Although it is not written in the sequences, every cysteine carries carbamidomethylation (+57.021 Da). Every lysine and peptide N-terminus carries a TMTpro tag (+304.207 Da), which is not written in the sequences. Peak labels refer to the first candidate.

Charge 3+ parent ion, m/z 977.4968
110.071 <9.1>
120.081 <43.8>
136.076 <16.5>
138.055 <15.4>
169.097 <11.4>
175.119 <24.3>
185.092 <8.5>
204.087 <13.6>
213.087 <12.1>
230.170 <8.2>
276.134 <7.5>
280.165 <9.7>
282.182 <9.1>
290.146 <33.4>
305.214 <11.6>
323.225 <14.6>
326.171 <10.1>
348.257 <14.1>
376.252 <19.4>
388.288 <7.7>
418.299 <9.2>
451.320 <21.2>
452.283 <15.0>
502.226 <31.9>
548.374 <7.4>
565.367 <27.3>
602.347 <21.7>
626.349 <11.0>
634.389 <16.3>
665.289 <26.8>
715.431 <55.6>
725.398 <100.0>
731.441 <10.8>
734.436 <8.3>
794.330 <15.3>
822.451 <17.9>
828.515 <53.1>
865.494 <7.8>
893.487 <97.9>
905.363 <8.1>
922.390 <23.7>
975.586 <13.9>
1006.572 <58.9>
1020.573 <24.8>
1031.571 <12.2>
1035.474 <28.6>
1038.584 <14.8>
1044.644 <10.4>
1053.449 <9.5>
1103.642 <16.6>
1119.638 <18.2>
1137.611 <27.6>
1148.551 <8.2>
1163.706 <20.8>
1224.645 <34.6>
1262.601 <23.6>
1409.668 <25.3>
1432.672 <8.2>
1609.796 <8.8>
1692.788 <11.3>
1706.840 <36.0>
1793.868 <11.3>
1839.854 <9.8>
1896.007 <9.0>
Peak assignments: 175.119 -> y1; 290.146 -> y2; 502.226 -> y4; 665.289 -> y5; 794.330 -> y6; 922.390 -> y7; 1035.474 -> y8; 1148.551 -> y9; 1262.601 -> y10; 1409.668 -> y11; 1609.796 -> y13; 1706.840 -> y14; 1793.868 -> y15; 452.283 -> b1; 565.367 -> b2; 725.398 -> b3; 822.451 -> b4; 893.487 -> b5; 1006.572 -> b6; 1137.611 -> b7; 1224.645 -> b8; 1896.007 -> b14; 905.363 -> y7-NH3; 865.494 -> a5; 169.097 -> int(PA); 185.092 -> int(SP); 213.087 -> int(PD); 282.182 -> int(PAI); 120.081 -> immonium F; 136.076 -> immonium Y; 305.214 -> tag ion
Leading candidate: FLCPAIMSPSLFNLLQEYPDDR
Confidence: almost certain
Modifications: only the fixed ones; Molecular formula: C127[13C]7H205N29[15N]2O38S2; Error: +0.2 ppm; Source protein: Disabled homolog 2-interacting protein (Dab2ip, Q6P730); Protein's organism: Rattus norvegicus; Neutral mass: 2929.469 Da; Stretches of unproven order: S10-L11, P19-D20

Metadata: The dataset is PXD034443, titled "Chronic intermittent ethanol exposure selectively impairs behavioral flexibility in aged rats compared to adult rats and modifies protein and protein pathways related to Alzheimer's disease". Material from Rattus norvegicus was analysed. The sample: material: hippocampus; time: young adult (8 weeks old at start); tmt mix: ethanol gavage and water gavage rats; fraction: 19. Protease: trypsin. Which instrument? Q Exactive HF.